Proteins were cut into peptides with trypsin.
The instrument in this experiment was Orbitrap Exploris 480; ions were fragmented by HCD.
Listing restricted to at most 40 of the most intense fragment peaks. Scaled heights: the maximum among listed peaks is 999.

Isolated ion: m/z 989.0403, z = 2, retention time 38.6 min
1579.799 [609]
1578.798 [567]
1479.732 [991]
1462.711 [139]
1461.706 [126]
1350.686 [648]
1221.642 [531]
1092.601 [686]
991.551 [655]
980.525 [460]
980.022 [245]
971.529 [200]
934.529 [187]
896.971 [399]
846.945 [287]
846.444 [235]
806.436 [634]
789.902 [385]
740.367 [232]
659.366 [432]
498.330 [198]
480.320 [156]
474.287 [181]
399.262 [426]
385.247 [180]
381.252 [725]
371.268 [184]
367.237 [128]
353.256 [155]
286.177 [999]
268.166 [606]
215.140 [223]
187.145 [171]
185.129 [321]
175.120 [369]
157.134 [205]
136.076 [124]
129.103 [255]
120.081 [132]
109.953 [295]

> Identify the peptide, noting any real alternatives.
ALTIVEEETGKFGQWLR
Certainty: fairly confident, 90%
Not ruled out: nothing close

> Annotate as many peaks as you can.
imm F = 120.081 | a2 = 157.134 | y1 = 175.120 | b2 = 185.129 | int LT-CO = 187.145 | int LT = 215.140 | b3-H2O = 268.166 | b3 = 286.177 | a4 = 371.268 | b4-H2O = 381.252 | b4 = 399.262 | y3 = 474.287 | b5-H2O = 480.320 | b5 = 498.330 | y5 = 659.366 | y12(2+) = 740.367 | y13(2+) = 789.902 | y6 = 806.436 | y14(2+) = 846.444 | y14(2+)+i = 846.945 | y15(2+) = 896.971 | y7 = 934.529 | precursor-H2O(2+) = 980.022 | precursor-NH3(2+) = 980.525 | y8 = 991.551 | y9 = 1092.601 | y10 = 1221.642 | y11 = 1350.686 | y12-H2O = 1461.706 | y12-NH3 = 1462.711 | y12 = 1479.732 | y13 = 1578.798 | y13+i = 1579.799

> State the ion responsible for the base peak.
Peak at m/z 286.177, assigned b3: the first 3 residues (ALT), charge 1+.

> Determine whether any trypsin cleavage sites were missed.
It contains 1, located after K11.

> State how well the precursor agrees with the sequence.
That is an error of +14.8 ppm, since the calculated m/z is 989.0256.

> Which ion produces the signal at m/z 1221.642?
Peak m/z 1221.642 -> y10: the last 10 residues (ETGKFGQWLR), charge 1+.